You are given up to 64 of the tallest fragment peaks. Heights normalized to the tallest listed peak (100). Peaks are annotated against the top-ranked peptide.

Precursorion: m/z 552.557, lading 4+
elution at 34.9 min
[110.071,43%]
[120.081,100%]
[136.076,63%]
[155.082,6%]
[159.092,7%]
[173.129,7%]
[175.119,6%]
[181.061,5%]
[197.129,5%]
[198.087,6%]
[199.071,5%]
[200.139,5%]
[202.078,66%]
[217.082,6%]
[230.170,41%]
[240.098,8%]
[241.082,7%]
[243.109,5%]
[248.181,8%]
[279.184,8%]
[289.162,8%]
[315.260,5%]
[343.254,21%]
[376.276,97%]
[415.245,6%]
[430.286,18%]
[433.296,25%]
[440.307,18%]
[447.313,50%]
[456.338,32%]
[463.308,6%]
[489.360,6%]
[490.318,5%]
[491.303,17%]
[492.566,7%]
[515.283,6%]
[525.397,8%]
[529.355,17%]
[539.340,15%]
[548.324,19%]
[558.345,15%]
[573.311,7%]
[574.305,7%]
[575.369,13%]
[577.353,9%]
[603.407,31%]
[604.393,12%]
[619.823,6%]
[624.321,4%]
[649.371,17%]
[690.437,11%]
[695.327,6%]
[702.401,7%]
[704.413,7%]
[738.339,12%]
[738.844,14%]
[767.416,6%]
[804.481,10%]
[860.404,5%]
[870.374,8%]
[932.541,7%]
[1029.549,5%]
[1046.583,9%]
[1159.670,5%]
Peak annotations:
376.276 y1+ +K[TMT6plex]
447.313 y2+ +A
575.369 y3+ +Q
704.413 y4+ +E
343.254 b1+ +[TMT6plex]-L
456.338 b2+ +L
603.407 b3+ +F
690.437 b4+ +S
804.481 b5+ +N
932.541 b6+ +Q
1046.583 b7+ +N
1159.670 b8+ +I
430.286 y2-NH3+
558.345 y3-NH3+
1029.549 b7-NH3+
315.260 a1+
199.071 int SE-H2O
217.082 int SE
243.109 int NQ
120.081 Imm-F
230.170 tag ion
Best hit: [TMT6plex]-LLFSNQNIQSEEQAK[TMT6plex]
Confidence: 99%
Modifications: a TMT 6/10/11-plex tag on the N-terminus and a TMT 6/10/11-plex tag on K15
Calculated mass: 2206.1999 Da
Matched intensity: 48%
Backbone bonds with an ion: 12 of 14
From protein: Trigger factor (EU348_05580, A0A411DK03)
Specificity: one end was not made by the enzyme

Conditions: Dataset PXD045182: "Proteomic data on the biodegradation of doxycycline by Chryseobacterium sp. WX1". The origin of the sample is Chryseobacterium sp. P567. Recorded for this sample: strain: WX1; material: cells; time: 24 h; medium: doxycycline degradation medium. Cleaved with trypsin. MS/MS on Orbitrap Exploris 480, fragmentation by HCD.